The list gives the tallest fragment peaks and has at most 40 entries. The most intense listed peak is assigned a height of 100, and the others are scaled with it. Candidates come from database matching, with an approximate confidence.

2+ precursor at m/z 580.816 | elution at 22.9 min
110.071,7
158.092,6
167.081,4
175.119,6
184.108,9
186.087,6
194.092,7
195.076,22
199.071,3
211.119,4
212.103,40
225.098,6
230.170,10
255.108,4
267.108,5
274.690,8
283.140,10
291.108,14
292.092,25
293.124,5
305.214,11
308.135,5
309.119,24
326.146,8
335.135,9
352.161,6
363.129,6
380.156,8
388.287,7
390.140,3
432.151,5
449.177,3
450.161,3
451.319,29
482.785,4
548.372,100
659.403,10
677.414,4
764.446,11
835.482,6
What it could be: {"NPNASEPK[TMTpro]": "firm, 99%"}
Elemental formula: C43[13C]7H82N12[15N]2O17; Share of listed intensity explained: 68%; Order not shown by the fragments: N1-P2
Annotation:
110.071,7 [?]
158.092,6 [int. NA-CO]
167.081,4 [?]
175.119,6 [?]
184.108,9 [a2]
186.087,6 [int. NA]
194.092,7 [b2-H2O]
195.076,22 [b2-NH3]
199.071,3 [?]
211.119,4 [?]
212.103,40 [b2]
225.098,6 [?]
230.170,10 [?]
255.108,4 [?]
267.108,5 [?]
274.690,8 [?]
283.140,10 [int. PNA]
291.108,14 [?]
292.092,25 [?]
293.124,5 [?]
305.214,11 [whole tag]
308.135,5 [b3-H2O]
309.119,24 [b3-NH3]
326.146,8 [b3]
335.135,9 [?]
352.161,6 [?]
363.129,6 [?]
380.156,8 [b4-NH3]
388.287,7 [?]
390.140,3 [?]
432.151,5 [?]
449.177,3 [?]
450.161,3 [?]
451.319,29 [y1]
482.785,4 [?]
548.372,100 [y2]
659.403,10 [y3-H2O]
677.414,4 [y3]
764.446,11 [y4]
835.482,6 [y5]

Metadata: The sample was taken from Mus musculus. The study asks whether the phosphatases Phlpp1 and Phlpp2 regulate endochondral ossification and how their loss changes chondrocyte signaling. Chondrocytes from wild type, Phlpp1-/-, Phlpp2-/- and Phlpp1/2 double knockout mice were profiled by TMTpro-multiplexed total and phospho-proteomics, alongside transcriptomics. Experimental condition: material: chondrocytes; extract: total protein (unenriched); fraction: 09. The proteins underwent trypsin digestion. The measurements were made on Orbitrap Fusion Lumos.